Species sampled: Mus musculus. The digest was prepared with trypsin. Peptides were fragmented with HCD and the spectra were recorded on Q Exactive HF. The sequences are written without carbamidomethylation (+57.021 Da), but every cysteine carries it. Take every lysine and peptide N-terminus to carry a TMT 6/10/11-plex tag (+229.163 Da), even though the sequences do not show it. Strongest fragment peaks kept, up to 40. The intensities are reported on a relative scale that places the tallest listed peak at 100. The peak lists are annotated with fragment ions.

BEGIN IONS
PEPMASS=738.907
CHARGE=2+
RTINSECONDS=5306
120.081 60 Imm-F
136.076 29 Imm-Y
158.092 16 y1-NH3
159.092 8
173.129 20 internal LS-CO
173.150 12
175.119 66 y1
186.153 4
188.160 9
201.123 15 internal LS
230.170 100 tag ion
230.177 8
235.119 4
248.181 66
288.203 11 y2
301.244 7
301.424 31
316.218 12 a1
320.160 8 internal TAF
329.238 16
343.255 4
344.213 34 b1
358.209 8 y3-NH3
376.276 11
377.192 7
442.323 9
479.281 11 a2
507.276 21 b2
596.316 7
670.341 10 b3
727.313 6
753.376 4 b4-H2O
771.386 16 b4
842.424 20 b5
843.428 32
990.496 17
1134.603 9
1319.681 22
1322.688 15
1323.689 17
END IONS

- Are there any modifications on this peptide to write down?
  Negative.

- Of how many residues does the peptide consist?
  Residue count: 10.

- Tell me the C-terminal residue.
  Arginine, symbol R.

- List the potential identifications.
  NYYTAFLSIR
Estimated confidence: 99%